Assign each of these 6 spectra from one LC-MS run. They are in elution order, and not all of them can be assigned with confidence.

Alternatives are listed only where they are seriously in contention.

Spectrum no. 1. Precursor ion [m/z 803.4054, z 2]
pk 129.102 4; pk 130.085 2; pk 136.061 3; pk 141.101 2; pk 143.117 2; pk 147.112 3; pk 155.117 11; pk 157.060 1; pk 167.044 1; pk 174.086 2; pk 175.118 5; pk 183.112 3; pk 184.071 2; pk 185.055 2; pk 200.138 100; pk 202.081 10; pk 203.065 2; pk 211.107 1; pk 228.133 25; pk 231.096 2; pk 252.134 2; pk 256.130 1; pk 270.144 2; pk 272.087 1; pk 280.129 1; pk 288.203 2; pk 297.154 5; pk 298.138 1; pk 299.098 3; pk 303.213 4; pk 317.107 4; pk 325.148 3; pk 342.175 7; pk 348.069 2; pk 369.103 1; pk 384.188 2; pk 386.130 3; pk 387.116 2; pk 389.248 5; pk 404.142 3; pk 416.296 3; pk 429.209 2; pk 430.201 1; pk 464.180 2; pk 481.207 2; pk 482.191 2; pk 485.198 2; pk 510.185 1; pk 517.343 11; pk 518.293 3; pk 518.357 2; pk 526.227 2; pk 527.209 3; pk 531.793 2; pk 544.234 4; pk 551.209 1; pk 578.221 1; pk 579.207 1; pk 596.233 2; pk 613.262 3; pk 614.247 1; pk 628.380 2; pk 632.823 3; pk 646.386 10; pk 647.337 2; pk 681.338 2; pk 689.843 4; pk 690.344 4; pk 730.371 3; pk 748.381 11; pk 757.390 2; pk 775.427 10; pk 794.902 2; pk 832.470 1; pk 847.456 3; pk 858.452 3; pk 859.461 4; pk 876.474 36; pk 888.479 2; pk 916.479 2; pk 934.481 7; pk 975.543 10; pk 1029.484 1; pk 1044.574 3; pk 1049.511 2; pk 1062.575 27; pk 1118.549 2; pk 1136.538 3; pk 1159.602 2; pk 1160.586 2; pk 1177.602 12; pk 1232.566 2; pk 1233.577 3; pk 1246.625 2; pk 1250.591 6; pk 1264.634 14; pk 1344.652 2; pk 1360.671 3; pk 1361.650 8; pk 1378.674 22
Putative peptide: [Carbamidomethyl]-GLNSDSVTEETLRK (0.60)
Peak assignments: y1-H2O (129.102); y1-NH3 (130.085); y1 (147.112); int(NS-CO) (174.086); int(NS-H2O) (184.071); int(SD-H2O) (185.055); a2 (200.138); int(NS) (202.081); int(SD) (203.065); b2 (228.133); int(TE) (231.096); int(NSD-H2O) (299.098); y2 (303.213); int(NSD) (317.107); b3-NH3 (325.148); b3 (342.175); int(NSDS) (404.142); y3 (416.296); b4 (429.209); y4 (517.343); b5-H2O (526.227); b5-NH3 (527.209); y9^2+ (531.793); b5 (544.234); y5-H2O (628.380); y11^2+ (632.823); y5 (646.386); y12^2+ (689.843); y12^2+ 13C (690.344); y6 (775.427); y7 (876.474); y8 (975.543); y9 (1062.575); y10 (1177.602); y11-H2O (1246.625); y11 (1264.634); y12-H2O (1360.671); y12-NH3 (1361.650); y12 (1378.674)

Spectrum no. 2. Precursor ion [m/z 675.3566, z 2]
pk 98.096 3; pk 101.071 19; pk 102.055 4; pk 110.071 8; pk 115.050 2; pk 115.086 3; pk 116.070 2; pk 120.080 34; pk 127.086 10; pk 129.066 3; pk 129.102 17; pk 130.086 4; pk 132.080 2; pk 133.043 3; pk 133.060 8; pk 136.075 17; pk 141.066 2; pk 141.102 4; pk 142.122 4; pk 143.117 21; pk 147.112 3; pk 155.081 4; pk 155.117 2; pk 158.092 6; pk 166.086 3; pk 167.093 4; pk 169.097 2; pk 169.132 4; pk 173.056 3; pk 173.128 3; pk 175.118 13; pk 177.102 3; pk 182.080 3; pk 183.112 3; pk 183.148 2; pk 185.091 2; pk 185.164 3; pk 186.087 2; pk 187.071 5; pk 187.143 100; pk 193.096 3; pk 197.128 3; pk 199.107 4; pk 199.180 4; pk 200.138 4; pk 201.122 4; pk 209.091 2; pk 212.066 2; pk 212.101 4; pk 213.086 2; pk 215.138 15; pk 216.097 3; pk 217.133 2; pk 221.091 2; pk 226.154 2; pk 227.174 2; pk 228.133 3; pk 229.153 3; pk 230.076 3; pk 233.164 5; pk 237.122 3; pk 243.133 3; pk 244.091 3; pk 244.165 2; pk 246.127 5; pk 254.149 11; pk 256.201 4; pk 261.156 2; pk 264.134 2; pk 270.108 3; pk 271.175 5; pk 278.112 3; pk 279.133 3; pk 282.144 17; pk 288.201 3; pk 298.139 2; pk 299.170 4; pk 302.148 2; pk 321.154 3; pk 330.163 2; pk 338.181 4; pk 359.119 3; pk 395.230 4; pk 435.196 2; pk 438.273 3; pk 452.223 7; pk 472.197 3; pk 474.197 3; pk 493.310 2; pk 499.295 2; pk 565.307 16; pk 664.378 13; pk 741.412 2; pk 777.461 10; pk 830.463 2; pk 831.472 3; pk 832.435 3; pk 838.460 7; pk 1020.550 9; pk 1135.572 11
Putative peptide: TLDGGELVINYR (0.99)
Chemical formula: C59H96N16O20
Precursor mass error: -0.0 ppm
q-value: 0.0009
Order not fixed by the main ion series: T1-L2, G4-E6
Peak assignments: immonium E (102.055); immonium Y (136.075); y1-NH3 (158.092); y1 (175.118); a2 (187.143); b2-H2O (197.128); b2 (215.138); int(DGG) (230.076); int(GGE) (244.091); y2-NH3 (321.154); b3 (330.163); y2 (338.181); int(DGGE) (359.119); y3-NH3 (435.196); y3 (452.223); y4 (565.307); y5 (664.378); y6 (777.461); y9 (1020.550); y10 (1135.572)

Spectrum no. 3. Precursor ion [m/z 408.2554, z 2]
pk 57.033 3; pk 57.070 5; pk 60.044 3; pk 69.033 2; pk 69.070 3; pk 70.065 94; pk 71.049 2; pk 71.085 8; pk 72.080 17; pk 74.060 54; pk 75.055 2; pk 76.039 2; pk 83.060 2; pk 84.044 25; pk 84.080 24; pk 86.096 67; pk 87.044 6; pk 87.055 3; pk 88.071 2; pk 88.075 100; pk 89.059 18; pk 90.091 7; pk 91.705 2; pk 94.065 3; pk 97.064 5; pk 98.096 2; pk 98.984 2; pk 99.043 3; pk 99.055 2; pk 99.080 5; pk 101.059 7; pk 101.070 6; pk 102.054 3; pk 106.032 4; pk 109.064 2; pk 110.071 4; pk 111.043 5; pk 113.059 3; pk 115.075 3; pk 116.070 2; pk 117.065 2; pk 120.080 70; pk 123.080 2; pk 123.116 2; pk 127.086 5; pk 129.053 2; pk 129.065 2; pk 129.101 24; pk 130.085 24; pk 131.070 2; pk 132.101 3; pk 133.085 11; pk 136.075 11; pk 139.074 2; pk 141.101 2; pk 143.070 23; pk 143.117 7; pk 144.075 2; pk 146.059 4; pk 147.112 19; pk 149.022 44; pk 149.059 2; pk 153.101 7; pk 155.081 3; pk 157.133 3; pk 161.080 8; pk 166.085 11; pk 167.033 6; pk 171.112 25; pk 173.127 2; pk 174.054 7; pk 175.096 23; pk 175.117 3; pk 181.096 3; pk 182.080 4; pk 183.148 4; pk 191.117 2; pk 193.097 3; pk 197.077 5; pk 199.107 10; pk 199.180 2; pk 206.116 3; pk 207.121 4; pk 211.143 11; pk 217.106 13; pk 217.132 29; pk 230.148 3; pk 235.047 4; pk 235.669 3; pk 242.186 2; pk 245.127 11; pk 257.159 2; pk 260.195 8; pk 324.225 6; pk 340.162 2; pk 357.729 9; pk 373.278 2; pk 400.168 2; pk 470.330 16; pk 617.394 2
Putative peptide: TPFPLLK (0.90)
Chemical formula: C41H66N8O9
Precursor mass error: +1.2 ppm
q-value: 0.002
Order not fixed by the main ion series: none
Peak assignments: immonium P (70.065); a1 (74.060); immonium K-NH3 (84.080); immonium L/I (86.096); immonium F (120.080); y1-H2O (129.101); y1-NH3 (130.085); y1 (147.112); a2 (171.112); b2-H2O (181.096); b2 (199.107); y4^2+ (235.669); y2-H2O (242.186); y2 (260.195); int(PLL) (324.225); y6^2+ (357.729); y3 (373.278); y4 (470.330); y5 (617.394)

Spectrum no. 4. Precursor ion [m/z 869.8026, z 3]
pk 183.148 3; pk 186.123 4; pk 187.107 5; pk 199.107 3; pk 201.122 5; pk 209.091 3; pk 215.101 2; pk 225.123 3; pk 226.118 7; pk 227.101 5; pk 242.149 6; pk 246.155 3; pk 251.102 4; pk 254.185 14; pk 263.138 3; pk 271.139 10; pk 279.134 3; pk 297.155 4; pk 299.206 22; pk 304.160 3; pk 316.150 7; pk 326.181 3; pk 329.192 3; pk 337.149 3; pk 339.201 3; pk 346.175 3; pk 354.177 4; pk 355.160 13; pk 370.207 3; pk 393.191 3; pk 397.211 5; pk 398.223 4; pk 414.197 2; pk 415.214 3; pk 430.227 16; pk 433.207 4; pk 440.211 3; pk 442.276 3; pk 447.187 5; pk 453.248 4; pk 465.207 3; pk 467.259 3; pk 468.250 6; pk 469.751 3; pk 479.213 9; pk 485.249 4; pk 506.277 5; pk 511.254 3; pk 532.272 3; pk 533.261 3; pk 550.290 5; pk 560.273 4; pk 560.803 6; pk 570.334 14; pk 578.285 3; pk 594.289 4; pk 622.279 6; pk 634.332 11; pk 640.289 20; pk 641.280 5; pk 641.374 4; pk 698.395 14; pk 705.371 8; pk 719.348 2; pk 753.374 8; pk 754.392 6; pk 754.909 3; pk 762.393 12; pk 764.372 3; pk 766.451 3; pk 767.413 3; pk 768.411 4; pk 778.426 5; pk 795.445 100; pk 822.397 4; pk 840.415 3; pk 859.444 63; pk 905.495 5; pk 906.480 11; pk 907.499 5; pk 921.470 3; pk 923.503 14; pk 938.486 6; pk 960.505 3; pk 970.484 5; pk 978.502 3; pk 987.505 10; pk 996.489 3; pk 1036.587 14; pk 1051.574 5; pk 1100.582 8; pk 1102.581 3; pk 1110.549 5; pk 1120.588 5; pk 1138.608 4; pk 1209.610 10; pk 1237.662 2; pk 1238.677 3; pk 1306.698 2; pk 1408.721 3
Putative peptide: [Carbamidomethyl]-LKPEQLGDISVGNVLQPGAGAIM[Oxidation]AR (0.70)
Peak assignments: int(PGA) (226.118); int(GAI) (242.149); y2 (246.155); int(VGN) (271.139); b2 (299.206); int(DIS) (316.150); y3-CH4SO (329.192); int(PEQ-H2O) (337.149); int(LQP) (339.201); int(QPGA) (354.177); int(PEQ) (355.160); int(VGNV) (370.207); y3 (393.191); y9-CH4SO^2+ (398.223); int(QLGD) (414.197); y9^2+ (430.227); y4-CH4SO (442.276); int(PGAGAI) (467.259); b8^2+ (469.751); y4 (506.277); b10-H2O^2+ (560.803); y6-CH4SO (570.334); y6 (634.332); int(PEQLGD) (640.289); y7-CH4SO (641.374); y8-CH4SO (698.395); y7 (705.371); y8 (762.393); b6 (766.451); y9-CH4SO (795.445); y9 (859.444); y19^2+ (921.470); b17^2+ (923.503); b8 (938.486); y10-NH3 (970.484); y10 (987.505); y11-CH4SO (1036.587); b9 (1051.574); y11 (1100.582); b10-H2O (1120.588); b10 (1138.608); b11 (1237.662); b11 13C (1238.677); b13 (1408.721)

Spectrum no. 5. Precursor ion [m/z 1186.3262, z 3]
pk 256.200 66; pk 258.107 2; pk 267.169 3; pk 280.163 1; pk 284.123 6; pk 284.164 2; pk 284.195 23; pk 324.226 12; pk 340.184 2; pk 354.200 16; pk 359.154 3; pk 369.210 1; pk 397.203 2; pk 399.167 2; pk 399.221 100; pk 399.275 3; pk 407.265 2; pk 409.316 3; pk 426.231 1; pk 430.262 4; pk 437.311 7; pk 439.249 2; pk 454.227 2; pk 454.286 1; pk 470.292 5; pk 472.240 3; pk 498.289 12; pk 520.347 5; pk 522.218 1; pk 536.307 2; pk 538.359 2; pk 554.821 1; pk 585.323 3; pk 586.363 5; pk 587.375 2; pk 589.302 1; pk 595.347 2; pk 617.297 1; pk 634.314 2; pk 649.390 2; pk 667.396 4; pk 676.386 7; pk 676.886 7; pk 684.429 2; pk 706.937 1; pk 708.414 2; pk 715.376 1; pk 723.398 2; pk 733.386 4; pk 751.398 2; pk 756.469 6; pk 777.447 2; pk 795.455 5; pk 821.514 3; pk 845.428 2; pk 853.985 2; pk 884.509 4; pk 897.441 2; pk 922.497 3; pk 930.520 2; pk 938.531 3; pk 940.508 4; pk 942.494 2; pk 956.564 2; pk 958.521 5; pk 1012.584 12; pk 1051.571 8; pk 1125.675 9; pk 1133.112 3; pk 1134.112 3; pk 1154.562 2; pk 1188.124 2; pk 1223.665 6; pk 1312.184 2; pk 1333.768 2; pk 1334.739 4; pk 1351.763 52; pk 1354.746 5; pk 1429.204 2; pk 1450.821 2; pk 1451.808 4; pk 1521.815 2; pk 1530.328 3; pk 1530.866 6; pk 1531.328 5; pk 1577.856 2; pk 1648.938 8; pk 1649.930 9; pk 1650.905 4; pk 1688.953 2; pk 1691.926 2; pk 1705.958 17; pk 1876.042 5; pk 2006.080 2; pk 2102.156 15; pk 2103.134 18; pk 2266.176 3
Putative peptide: [Carbamidomethyl]-LLDVPILLTEQYPEGLGPTVPELGAQGIRPVSK (0.70)
Peak assignments: a2 (256.200); int(EQ) (258.107); int(PEG) (284.123); b2 (284.195); int(PIL) (324.226); int(PEL) (340.184); int(TEQ) (359.154); int(LGPT) (369.210); b3 (399.221); y4 (430.262); int(PILL) (437.311); int(PEGLG) (454.227); a4 (470.292); int(LTEQ) (472.240); b4 (498.289); int(TEQY) (522.218); int(PILLT) (538.359); y11-NH3^2+ (554.821); y5 (586.363); b5 (595.347); int(PILLTE) (667.396); y13^2+ (676.386); y13^2+ 13C (676.886); y7 (756.469); b7 (821.514); y19^2+ (938.531); y10 (1012.584); y21^2+ (1051.571); y11 (1125.675); y22^2+ (1133.112); y23-H2O^2+ (1188.124); y25^2+ (1312.184); y13-H2O (1333.768); y13-NH3 (1334.739); y13 (1351.763); y14 (1450.821); y29-NH3^2+ (1521.815); y29^2+ (1530.328); y16 (1648.938); y16 13C (1649.930); y17 (1705.958); y19 (1876.042); b18 (2006.080); y21 (2102.156)

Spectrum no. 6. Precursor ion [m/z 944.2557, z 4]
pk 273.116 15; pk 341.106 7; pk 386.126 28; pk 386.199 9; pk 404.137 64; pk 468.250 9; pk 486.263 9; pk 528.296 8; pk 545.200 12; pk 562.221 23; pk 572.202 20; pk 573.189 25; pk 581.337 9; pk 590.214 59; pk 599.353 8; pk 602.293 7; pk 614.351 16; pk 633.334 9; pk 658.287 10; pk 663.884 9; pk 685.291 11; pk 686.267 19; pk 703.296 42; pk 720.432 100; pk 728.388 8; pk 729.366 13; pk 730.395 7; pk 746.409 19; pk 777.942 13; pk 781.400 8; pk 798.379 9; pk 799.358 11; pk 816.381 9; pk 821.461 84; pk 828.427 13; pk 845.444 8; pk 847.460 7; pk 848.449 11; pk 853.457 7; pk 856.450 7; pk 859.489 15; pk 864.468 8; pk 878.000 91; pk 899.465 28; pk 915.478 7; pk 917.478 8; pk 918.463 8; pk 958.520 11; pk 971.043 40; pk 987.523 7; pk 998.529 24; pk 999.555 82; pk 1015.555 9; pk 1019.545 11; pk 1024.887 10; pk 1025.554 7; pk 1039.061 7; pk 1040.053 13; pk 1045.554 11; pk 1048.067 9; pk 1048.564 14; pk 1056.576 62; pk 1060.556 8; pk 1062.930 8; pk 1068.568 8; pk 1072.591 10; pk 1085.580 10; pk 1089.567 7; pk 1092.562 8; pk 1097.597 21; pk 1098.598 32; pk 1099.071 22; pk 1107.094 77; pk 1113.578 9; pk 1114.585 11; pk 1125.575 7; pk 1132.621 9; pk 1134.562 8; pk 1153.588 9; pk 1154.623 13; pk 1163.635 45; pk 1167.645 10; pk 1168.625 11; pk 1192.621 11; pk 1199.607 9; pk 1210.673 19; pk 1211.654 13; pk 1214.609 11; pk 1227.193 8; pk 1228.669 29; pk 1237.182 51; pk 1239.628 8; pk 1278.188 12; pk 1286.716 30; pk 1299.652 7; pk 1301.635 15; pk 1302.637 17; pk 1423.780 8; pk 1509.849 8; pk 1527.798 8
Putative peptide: [Carbamidomethyl]-SGSDWILNGSKVFITNGWLSDLVIVVAVTNREAR (0.35); else SGSD[Carbamidomethyl]WILNGSKVFITNGWLSDLVIVVAVTNREAR (0.15)
Positional isomers that this scan does not fully resolve.
Peak assignments under the best match: int(TNG) (273.116); b4-H2O (386.126); int(ITNG) (386.199); b4 (404.137); a5 (562.221); b5-H2O (572.202); b5 (590.214); y11^2+ (614.351); y12^2+ (663.884); b6-H2O (685.291); b6 (703.296); y13^2+ (720.432); y6-H2O (728.388); y6-NH3 (729.366); y14^2+ (777.942); b14^2+ (781.400); b7-H2O (798.379); b7 (816.381); y15^2+ (821.461); y7-NH3 (828.427); y7 (845.444); y16^2+ (878.000); y8-NH3 (899.465); y17^2+ (971.043); y9-NH3 (998.529); y18^2+ (999.555); y9 (1015.555); y19-NH3^2+ (1048.067); y19-NH3^2+ 13C (1048.564); y19^2+ (1056.576); y10-NH3 (1097.597); y20-NH3^2+ (1098.598); y20^2+ (1107.094); y21-H2O^2+ (1154.623); y21^2+ (1163.635); y11-NH3 (1210.673); y22-NH3^2+ (1228.669); y22^2+ (1237.182); y23-NH3^2+ (1278.188); y23^2+ (1286.716); b12 (1301.635); b12 13C (1302.637); y28-NH3^2+ (1527.798)

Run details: Conditions of this sample: genotype: wild type. The digestion used trypsin. Frag. method: HCD.